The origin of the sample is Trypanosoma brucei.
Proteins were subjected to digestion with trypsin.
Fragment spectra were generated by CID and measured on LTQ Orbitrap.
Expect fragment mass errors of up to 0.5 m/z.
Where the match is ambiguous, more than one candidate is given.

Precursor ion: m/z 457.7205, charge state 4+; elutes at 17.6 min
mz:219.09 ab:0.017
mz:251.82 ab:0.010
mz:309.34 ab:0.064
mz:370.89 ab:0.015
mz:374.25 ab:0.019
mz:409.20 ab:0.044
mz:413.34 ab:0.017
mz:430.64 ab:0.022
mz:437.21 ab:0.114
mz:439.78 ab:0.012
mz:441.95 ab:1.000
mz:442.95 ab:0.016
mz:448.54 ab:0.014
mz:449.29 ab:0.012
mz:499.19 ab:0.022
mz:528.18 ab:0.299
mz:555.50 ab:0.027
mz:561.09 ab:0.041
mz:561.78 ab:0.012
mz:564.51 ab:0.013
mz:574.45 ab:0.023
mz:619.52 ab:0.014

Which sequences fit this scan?
1. M(ox)VSDAAKYEAEDKAQR [0.99]

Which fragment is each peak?
m/z 309.34: y5^2
m/z 409.20: y7^2
m/z 555.50: y9^2
m/z 437.21: y11^3
m/z 499.19: y13^3
m/z 528.18: y14^3
m/z 561.09: y15^3
m/z 441.95: b8^2